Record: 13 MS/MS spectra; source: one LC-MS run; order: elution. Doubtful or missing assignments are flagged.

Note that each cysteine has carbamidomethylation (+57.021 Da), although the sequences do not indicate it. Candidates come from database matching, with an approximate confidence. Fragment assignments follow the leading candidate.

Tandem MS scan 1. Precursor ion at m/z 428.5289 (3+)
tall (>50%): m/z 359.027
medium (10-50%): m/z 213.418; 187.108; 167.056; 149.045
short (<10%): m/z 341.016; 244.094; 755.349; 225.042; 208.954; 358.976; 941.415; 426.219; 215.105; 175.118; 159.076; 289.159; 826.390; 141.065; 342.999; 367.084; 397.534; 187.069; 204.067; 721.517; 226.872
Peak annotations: [(175.118, "y1 +R"), (289.159, "y2 +N"), (426.219, "y3 +H"), (755.349, "y7"), (826.390, "y8 +A"), (941.415, "y9 +D"), (244.094, "b3 +GAD")]
Assignment: GADVDAGGSQHNR (prob. 90%)

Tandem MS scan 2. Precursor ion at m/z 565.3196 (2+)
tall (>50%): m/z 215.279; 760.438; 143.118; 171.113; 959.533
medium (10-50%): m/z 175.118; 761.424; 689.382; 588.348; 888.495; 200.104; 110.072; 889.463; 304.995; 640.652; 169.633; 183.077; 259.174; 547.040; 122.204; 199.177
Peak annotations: [(175.118, "y1 +R"), (588.348, "y6"), (689.382, "y7 +T"), (760.438, "y8 +A"), (888.495, "y9 +Q"), (959.533, "y10 +A"), (171.113, "b2 +AV"), (143.118, "a2"), (200.104, "int(AQ)")]
Assignment: AVAQATGSGLVR (prob. 99%)

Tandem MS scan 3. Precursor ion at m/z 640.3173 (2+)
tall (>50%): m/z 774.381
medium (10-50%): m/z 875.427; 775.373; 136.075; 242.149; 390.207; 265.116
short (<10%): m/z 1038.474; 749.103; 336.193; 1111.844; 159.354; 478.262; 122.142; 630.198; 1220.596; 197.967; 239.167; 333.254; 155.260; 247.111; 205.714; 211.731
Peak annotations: [(390.207, "y4"), (774.381, "y8"), (875.427, "y9 +T"), (1038.474, "y10 +Y"), (242.149, "b3 +AGI"), (265.116, "int(YT)"), (136.075, "immonium Y")]
Assignment: AGIYTPATDSAGR (prob. 90%)

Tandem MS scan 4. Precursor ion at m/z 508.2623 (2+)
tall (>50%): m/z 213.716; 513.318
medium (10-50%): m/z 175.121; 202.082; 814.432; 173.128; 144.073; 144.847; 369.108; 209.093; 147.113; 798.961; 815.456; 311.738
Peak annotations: [(175.121, "y1 +R"), (513.318, "y4 +PQL"), (814.432, "y7 +DSV"), (202.082, "b2 +SN")]
Assignment: SNDSVPQLR (prob. 90%)

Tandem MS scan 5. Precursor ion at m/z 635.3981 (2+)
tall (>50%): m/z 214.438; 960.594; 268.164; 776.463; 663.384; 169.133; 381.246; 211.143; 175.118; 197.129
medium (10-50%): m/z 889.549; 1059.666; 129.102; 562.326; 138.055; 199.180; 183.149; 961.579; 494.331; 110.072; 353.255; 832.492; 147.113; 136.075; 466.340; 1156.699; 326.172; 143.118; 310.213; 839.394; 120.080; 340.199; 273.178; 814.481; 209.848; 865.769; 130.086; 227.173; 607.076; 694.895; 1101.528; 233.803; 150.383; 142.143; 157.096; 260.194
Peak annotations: [(147.113, "y1 +K"), (562.326, "y5"), (663.384, "y6 +T"), (776.463, "y7 +L"), (889.549, "y8 +L"), (960.594, "y9 +A"), (1059.666, "y10 +V"), (1156.699, "y11 +P"), (211.143, "b2 +IP"), (310.213, "b3 +V"), (381.246, "b4 +A"), (494.331, "b5 +L"), (129.102, "y1-H2O"), (130.086, "y1-NH3"), (183.149, "a2"), (353.255, "a4"), (466.340, "a5"), (268.164, "int(PVA)")]
Assignment: IPVALLTTTGRK (prob. 99%)

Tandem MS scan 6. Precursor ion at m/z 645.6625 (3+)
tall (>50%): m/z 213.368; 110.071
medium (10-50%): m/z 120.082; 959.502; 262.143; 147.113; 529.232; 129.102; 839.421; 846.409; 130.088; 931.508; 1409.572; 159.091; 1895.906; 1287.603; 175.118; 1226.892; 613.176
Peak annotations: [(147.113, "y1 +K"), (262.143, "y2 +D"), (839.421, "y7"), (529.232, "b4"), (846.409, "b7 +FIG"), (959.502, "b8 +I"), (129.102, "y1-H2O"), (130.088, "y1-NH3"), (110.071, "immonium H"), (120.082, "immonium F")]
Assignment: RQEDFIGIHFFSPVDK (prob. 90%)

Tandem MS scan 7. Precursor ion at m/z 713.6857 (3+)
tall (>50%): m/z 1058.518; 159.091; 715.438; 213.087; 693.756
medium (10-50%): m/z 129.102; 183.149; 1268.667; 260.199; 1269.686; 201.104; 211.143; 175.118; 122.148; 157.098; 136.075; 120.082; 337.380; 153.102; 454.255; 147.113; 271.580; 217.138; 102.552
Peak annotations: [(147.113, "y1 +K"), (260.199, "y2 +L"), (1058.518, "y9"), (1268.667, "y11 +PL"), (157.098, "b2 +VG"), (129.102, "a2"), (159.091, "immonium W")]
Assignment: VGENGWPMPLPDDLKDDLK (prob. 90%)

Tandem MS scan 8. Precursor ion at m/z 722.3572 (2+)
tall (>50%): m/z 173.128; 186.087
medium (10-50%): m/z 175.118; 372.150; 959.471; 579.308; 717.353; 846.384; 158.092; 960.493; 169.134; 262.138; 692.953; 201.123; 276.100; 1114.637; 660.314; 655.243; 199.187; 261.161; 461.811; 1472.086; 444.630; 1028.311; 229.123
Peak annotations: [(175.118, "y1 +R"), (717.353, "y7"), (846.384, "y8 +E"), (959.471, "y9 +I"), (186.087, "b2 +NA"), (372.150, "b4 +AD"), (158.092, "a2")]
Assignment: NAADIIEGLDDAAR (prob. 90%)

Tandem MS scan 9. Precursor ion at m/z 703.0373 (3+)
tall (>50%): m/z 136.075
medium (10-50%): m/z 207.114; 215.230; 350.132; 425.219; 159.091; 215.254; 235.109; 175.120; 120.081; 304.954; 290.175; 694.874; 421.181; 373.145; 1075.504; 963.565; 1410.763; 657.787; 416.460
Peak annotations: [(175.120, "y1 +R"), (425.219, "y3 +YS"), (235.109, "b2 +YA"), (350.132, "b3 +D"), (207.114, "a2"), (136.075, "immonium Y"), (159.091, "immonium W")]
Assignment: YADAWIPIVVVRPSDYSR (prob. 60%)

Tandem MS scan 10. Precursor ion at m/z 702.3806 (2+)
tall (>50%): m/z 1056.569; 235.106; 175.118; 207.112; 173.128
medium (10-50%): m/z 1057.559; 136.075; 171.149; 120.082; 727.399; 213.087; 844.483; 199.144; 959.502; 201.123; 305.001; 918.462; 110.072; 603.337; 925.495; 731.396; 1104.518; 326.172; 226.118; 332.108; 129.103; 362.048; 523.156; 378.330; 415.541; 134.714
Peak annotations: [(175.118, "y1 +R"), (603.337, "y5"), (731.396, "y6 +Q"), (844.483, "y7 +L"), (959.502, "y8 +D"), (1056.569, "y9 +P"), (235.106, "b2 +AY"), (207.112, "a2"), (173.128, "int(SI-CO)"), (201.123, "int(SI)"), (213.087, "int(PD)"), (136.075, "immonium Y")]
Assignment: AYLPDLQSILDR (prob. 99%)

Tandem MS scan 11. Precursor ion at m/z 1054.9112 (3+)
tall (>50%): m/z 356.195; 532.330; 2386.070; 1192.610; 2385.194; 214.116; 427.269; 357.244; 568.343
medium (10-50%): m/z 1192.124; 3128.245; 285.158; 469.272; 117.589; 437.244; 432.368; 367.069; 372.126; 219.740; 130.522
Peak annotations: [(532.330, "y4"), (1192.124, "y23 2+"), (214.116, "b3 +GVG"), (285.158, "b4 +A"), (356.195, "b5 +A"), (568.343, "b7 +VL")]
Assignment: GVGAAVLIVPVVSTGEEDRPGAVVASAEPFLR (prob. 60%)

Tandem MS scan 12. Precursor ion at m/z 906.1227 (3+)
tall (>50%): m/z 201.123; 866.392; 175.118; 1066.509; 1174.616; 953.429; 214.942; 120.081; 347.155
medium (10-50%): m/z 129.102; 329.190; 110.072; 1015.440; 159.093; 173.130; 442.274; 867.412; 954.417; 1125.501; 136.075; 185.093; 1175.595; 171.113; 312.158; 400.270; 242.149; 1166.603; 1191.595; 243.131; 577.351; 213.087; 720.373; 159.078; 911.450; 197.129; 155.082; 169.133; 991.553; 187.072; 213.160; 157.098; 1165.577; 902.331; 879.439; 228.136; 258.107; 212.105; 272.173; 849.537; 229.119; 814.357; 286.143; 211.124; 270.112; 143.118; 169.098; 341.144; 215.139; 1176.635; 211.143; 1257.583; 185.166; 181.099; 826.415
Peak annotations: [(175.118, "y1 +R"), (866.392, "y7"), (953.429, "y8 +S"), (1066.509, "y9 +L"), (1165.577, "y10 +V"), (201.123, "b2 +TV"), (1174.616, "b13-H2O"), (173.130, "a2"), (341.144, "int(DPAG)"), (136.075, "immonium Y")]
Assignment: TVIPVDPAGDGGLMDIVLSPTYSQDR (prob. 60%)

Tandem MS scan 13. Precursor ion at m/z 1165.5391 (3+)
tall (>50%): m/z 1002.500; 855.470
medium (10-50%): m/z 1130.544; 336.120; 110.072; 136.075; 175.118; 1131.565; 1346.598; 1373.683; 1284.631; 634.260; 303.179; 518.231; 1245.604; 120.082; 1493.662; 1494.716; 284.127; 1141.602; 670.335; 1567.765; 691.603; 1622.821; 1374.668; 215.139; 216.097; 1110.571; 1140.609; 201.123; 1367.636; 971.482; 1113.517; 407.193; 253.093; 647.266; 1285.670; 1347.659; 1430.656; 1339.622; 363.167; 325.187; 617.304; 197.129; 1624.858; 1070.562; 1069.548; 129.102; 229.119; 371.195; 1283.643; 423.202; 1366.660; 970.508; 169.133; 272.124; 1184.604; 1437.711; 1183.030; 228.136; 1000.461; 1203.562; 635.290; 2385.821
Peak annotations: [(175.118, "y1 +R"), (303.179, "y2 +Q"), (1002.500, "y9"), (1130.544, "y10 +Q"), (1245.604, "y11 +D"), (1430.656, "y25 2+"), (336.120, "b3 +YGD"), (1000.461, "b9"), (1183.030, "b21 2+"), (518.231, "b5-H2O"), (617.304, "b6-H2O"), (1113.517, "b10-H2O"), (272.124, "int(GDV)"), (423.202, "int(DGLH)"), (110.072, "immonium H"), (120.082, "immonium F"), (136.075, "immonium Y")]
Assignment: YGDVTVLDHMAYDGLHDVFTDQPMGALTEQR (prob. 90%)

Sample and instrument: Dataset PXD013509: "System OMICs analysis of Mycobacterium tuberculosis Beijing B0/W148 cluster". The sample analysed here came from Mycobacterium tuberculosis. Sample conditions: material: cells; medium: Middlebrook 7H9 with OADC; extract: whole-cell lysate, in-gel trypsin digest. Protease used: trypsin. The instrument was Q Exactive.